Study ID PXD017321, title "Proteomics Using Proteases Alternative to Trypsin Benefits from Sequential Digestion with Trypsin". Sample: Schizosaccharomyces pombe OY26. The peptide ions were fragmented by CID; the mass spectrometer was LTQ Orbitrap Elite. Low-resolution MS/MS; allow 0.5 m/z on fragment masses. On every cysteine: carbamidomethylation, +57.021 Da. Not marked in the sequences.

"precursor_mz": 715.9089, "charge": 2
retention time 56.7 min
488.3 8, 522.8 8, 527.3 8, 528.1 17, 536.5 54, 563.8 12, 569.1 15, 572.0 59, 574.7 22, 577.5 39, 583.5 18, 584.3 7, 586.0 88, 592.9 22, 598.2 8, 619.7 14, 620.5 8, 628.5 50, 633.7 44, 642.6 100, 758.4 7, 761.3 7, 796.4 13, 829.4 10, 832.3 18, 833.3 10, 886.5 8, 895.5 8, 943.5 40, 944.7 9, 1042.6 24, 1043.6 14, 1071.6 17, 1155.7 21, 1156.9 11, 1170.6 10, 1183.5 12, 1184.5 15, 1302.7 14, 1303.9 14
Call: KFLVNRQGQVIE
How sure: 0.99
Elemental formula: C64H107N19O18 | Calculated mass: 1429.8041 Da | Explained intensity: 51% | Cleavages seen: 10 of 11 | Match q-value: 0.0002 | From protein: Glutathione peroxidase-like peroxiredoxin gpx1 (gpx1, O59858) | Location: 128-139 | Organism: Schizosaccharomyces pombe
Assignments: y4 or b4 = 488.3, y5-H2O = 527.3, b9²⁺ = 536.5, b10²⁺ = 586.0, b11²⁺ = 642.6, b6 = 758.4, y7 = 829.4, b7 = 886.5, y8 = 943.5, y9 = 1042.6, y9 M+1 = 1043.6, b9 = 1071.6, y10 = 1155.7, y10 M+1 = 1156.9, b10 = 1170.6, y11 = 1302.7, y11 M+1 = 1303.9